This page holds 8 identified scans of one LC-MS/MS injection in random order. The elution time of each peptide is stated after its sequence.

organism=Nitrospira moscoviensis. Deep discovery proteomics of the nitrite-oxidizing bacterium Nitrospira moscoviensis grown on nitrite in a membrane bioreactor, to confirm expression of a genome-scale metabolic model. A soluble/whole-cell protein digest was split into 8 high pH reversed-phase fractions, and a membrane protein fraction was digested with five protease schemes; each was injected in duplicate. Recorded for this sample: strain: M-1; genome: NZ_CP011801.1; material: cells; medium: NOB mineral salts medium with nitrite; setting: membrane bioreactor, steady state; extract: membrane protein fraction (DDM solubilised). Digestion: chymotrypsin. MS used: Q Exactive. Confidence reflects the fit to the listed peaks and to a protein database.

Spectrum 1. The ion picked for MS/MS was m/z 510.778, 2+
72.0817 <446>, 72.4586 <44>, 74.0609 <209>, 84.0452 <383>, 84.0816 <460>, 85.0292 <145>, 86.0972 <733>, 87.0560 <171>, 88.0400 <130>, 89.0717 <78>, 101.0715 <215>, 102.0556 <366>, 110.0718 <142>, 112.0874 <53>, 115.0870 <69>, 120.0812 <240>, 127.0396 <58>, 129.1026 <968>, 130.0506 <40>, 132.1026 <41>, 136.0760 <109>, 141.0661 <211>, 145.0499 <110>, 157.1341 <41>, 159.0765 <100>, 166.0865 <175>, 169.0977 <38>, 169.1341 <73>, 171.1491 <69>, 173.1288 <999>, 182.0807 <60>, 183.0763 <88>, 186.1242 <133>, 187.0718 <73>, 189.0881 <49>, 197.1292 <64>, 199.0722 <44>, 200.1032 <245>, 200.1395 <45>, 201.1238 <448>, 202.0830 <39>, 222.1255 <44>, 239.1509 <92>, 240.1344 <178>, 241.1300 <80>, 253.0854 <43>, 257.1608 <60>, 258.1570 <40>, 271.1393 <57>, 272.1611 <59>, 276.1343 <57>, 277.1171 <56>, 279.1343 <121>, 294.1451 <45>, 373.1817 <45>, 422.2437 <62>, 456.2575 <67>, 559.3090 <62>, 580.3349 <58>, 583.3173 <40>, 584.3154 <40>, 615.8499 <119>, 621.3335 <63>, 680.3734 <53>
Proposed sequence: SLAQAQKQF - near certain
Peak identities:
mz,ion
84.0452,immonium Q-NH3
84.0816,immonium K-NH3
86.0972,immonium L/I
101.0715,immonium Q
120.0812,immonium F
166.0865,y1
173.1288,a2
201.1238,b2
271.1393,AQA internal
272.1611,b3
276.1343,y2-H2O
277.1171,y2-NH3
294.1451,y2
422.2437,y3
456.2575,QAQK internal
621.3335,y5
Retention time: 12.9 min

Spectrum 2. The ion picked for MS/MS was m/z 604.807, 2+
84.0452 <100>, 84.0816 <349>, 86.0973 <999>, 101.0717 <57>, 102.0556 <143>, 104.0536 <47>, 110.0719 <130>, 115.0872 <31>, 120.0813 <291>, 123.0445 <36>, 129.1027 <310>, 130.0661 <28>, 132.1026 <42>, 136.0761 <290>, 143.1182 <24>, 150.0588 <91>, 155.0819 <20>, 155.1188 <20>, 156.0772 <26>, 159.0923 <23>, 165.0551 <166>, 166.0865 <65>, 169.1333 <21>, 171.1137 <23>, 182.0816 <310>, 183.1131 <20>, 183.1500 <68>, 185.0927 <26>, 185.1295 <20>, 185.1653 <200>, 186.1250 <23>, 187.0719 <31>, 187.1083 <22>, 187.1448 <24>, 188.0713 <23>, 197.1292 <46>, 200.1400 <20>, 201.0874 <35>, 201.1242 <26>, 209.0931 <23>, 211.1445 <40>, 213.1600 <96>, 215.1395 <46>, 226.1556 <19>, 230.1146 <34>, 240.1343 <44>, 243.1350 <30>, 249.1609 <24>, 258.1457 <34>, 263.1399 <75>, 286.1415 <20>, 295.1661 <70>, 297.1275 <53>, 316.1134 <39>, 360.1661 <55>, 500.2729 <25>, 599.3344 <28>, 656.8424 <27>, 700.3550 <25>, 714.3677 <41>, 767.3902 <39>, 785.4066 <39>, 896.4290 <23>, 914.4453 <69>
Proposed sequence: KELEVDAELY - near certain
Peak identities:
mz,ion
84.0452,immonium E-H2O
84.0816,immonium K-NH3
86.0973,immonium L/I
102.0556,immonium E
136.0761,immonium Y
182.0816,y1
240.1343,b2-H2O
258.1457,b2
286.1415,VDA internal
295.1661,y2
316.1134,DAE internal
500.2729,b4
714.3677,b6
767.3902,b7-H2O
785.4066,b7
914.4453,b8
Retention time: 23.7 min

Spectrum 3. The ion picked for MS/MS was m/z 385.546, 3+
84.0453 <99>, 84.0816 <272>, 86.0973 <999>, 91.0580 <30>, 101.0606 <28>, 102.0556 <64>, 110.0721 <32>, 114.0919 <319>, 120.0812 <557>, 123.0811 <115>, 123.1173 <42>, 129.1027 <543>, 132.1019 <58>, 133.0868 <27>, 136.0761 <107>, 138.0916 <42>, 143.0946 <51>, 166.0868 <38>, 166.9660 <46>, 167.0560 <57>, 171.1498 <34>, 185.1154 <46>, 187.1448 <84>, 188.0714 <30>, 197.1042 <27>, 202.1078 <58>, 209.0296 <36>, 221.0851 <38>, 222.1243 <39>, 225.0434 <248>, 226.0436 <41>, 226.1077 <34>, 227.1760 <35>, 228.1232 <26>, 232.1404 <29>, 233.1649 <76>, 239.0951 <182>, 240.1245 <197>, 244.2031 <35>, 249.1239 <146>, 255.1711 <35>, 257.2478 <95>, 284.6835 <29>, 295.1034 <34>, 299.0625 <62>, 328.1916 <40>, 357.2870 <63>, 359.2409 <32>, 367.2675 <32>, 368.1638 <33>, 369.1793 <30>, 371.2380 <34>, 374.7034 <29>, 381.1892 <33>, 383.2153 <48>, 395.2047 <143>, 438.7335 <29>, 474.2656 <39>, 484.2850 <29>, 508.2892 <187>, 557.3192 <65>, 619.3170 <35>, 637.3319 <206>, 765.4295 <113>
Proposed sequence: LFEKELGRY - near certain
Peak identities:
mz,ion
84.0453,immonium E-H2O
84.0816,immonium K-NH3
86.0973,immonium L/I
102.0556,immonium E
120.0812,immonium F
136.0761,immonium Y
233.1649,a2
374.7034,y6-NH3^2
383.2153,y6^2
395.2047,y3
438.7335,y7-H2O^2
508.2892,y4
619.3170,y5-H2O
637.3319,y5
765.4295,y6
Retention time: 20.0 min

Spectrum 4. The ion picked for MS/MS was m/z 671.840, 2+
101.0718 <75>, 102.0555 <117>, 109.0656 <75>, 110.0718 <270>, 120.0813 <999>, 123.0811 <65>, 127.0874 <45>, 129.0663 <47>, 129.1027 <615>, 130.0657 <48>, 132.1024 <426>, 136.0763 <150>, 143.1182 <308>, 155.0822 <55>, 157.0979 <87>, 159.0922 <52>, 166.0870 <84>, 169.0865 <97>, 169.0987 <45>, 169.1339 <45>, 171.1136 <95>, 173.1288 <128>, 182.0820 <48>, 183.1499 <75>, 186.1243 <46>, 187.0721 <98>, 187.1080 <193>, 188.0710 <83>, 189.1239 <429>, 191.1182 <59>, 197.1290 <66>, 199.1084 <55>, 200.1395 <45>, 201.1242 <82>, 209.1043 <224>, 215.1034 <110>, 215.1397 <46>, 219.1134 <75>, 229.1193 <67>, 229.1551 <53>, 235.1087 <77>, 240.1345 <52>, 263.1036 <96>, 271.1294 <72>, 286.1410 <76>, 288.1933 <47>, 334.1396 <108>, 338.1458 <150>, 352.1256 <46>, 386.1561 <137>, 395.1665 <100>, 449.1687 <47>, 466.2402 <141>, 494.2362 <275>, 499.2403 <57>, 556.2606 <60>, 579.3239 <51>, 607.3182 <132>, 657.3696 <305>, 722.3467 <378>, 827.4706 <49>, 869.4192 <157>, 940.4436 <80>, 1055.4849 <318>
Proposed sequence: AHEGVLDFADVGL - near certain
Peak identities:
mz,ion
102.0555,immonium E
110.0718,immonium H
120.0813,immonium F
129.1027,GV-CO internal
132.1024,y1
157.0979,GV internal
171.1136,y2-H2O
187.0721,EG internal
187.1080,DV-CO internal
189.1239,y2
191.1182,FA-CO internal
201.1242,LD-CO internal
209.1043,b2
215.1034,DV internal
219.1134,FA internal
229.1193,LD internal
235.1087,DF-CO internal
263.1036,DF internal
286.1410,EGV internal
288.1933,y3
334.1396,DFA internal
338.1458,b3
395.1665,b4
449.1687,DFAD internal
466.2402,a5
494.2362,b5
579.3239,a6
607.3182,b6
722.3467,b7
869.4192,b8
940.4436,b9
1055.4849,b10
Retention time: 35.4 min

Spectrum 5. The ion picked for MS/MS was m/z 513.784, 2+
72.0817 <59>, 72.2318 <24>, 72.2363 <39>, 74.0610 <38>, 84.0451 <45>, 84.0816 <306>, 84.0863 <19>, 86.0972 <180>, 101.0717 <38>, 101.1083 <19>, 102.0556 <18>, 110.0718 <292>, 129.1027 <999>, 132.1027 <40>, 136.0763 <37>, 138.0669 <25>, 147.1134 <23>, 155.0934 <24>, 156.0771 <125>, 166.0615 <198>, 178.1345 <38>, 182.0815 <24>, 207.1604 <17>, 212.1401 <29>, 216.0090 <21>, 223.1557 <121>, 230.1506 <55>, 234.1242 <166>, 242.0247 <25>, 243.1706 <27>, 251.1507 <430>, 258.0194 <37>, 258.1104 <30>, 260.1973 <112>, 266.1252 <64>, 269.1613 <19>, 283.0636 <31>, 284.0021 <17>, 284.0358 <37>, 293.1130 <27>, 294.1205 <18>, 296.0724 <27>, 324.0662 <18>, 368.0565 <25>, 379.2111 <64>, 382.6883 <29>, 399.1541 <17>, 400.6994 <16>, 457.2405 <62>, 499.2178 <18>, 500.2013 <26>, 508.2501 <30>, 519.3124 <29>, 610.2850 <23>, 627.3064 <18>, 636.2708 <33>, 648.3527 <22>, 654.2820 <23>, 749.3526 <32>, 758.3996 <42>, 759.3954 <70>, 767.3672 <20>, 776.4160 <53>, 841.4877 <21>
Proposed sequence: LHQETGTKL - near certain
Peak identities:
mz,ion
74.0610,immonium T
84.0451,immonium E-H2O
84.0816,immonium K-NH3
86.0972,immonium L/I
101.0717,immonium Q
101.1083,immonium K
102.0556,immonium E
110.0718,immonium H
132.1027,y1
223.1557,a2
243.1706,y2-NH3
251.1507,b2
260.1973,y2
379.2111,b3
457.2405,y8^2
508.2501,b4
519.3124,y5
648.3527,y6
749.3526,b7-H2O
758.3996,y7-H2O
759.3954,y7-NH3
767.3672,b7
776.4160,y7
Retention time: 5.9 min

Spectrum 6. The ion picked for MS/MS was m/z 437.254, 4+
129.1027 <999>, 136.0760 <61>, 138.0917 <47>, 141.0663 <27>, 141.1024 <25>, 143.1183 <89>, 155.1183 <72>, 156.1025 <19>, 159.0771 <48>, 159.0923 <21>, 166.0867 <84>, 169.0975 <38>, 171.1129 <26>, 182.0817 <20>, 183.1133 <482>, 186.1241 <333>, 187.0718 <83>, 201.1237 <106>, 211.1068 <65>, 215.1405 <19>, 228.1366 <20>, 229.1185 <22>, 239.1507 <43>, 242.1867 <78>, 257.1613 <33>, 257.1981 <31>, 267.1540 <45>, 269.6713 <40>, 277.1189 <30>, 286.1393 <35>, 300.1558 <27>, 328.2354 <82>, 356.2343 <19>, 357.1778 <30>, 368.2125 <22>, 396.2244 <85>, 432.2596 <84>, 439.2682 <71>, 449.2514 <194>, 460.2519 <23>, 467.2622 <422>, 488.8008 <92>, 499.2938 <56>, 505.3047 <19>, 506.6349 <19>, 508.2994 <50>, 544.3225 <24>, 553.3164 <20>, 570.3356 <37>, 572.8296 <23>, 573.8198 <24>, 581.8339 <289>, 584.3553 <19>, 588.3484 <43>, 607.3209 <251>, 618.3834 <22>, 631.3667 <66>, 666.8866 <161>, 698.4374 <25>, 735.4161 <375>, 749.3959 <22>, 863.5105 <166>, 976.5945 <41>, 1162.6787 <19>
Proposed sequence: EVGKAVGEIKKGRVEF - near certain
Peak identities:
mz,ion
143.1183,AV-CO internal
159.0771,GE-CO internal
166.0867,y1
171.1129,AV internal
186.1241,GK internal
187.0718,GE internal
201.1237,a2
211.1068,b2-H2O
228.1366,AVG internal
229.1185,b2
242.1867,IK internal
257.1613,GKA internal
257.1981,KK internal
277.1189,y2-H2O
286.1393,b3
300.1558,GEI internal
357.1778,AVGE internal
368.2125,y6^2
396.2244,b4-H2O
432.2596,y7^2
467.2622,b5-H2O
488.8008,y8^2
506.6349,y14^3
544.3225,y9-H2O^2
572.8296,y10-H2O^2
581.8339,y10^2
607.3209,y5
631.3667,y11^2
666.8866,y12^2
735.4161,y6
863.5105,y7
976.5945,y8
Retention time: 16.4 min

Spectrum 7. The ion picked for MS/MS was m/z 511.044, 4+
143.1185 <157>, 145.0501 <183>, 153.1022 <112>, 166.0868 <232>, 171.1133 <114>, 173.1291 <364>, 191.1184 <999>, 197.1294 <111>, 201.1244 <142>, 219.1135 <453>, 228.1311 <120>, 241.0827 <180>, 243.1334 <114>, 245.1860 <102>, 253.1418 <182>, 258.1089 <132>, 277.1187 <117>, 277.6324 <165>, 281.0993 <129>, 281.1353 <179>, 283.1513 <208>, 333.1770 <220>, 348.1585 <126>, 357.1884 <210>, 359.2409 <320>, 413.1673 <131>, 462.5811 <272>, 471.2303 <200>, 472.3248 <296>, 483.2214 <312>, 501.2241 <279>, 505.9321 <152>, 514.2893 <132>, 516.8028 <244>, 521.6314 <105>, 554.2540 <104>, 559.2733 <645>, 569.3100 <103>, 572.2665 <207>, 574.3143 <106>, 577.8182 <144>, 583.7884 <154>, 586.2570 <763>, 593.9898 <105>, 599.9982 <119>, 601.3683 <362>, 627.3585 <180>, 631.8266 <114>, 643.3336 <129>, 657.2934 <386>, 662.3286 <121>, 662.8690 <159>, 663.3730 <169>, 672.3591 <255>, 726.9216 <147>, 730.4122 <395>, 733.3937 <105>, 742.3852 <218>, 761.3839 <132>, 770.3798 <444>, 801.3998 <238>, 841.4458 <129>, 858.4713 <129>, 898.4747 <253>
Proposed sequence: RAENDALKKQVAKQESLL - near certain
Peak identities:
mz,ion
245.1860,y2
357.1884,b3
471.2303,b4
569.3100,b10-NH3^2
577.8182,b10^2
586.2570,b5
627.3585,b11^2
657.2934,b6
662.8690,b12^2
663.3730,b12^2 13C
726.9216,b13^2
742.3852,a7
770.3798,b7
898.4747,b8
Retention time: 18.3 min

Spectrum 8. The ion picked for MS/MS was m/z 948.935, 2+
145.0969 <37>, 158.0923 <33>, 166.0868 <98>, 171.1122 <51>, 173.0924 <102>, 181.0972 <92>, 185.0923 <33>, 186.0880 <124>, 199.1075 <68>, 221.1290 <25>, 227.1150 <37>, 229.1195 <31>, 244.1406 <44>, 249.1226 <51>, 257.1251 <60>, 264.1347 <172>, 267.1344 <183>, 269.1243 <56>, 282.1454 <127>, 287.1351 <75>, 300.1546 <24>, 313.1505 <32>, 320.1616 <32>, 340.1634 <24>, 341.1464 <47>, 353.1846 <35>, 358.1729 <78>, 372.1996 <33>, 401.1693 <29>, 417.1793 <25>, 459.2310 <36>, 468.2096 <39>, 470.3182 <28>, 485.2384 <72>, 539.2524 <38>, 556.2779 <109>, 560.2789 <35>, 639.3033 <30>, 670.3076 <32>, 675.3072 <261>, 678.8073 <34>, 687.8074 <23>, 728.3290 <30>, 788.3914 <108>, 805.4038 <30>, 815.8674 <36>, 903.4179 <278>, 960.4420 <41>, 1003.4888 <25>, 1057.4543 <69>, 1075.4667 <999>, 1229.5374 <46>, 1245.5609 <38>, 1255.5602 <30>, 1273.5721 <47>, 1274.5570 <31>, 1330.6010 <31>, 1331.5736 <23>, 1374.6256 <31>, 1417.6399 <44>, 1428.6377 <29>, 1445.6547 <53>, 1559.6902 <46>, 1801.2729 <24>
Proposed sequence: SRQSTDLDGDPTTANATF - near certain
Peak identities:
mz,ion
145.0969,TA-CO internal
158.0923,AN-CO internal
166.0868,y1
171.1122,PT-CO internal
173.0924,TA internal
181.0972,PT-H2O internal
186.0880,AN internal
199.1075,PT internal
227.1150,b2-NH3
229.1195,DL internal
244.1406,b2
249.1226,y2-H2O
257.1251,ANA internal
267.1344,y2
269.1243,TAN-H2O internal
282.1454,PTT-H2O internal
287.1351,TAN internal
300.1546,PTT internal
320.1616,y3-H2O
358.1729,TANA internal
372.1996,b3
401.1693,DLDG internal
459.2310,b4
485.2384,PTTAN internal
560.2789,b5
675.3072,b6
678.8073,b13-H2O^2
687.8074,b13^2
788.3914,b7
815.8674,b16^2
903.4179,b8
960.4420,b9
1057.4543,b10-H2O
1075.4667,b10
1255.5602,b12-H2O
1273.5721,b12
1374.6256,b13
1428.6377,b14-NH3
1445.6547,b14
1559.6902,b15
Retention time: 21.0 min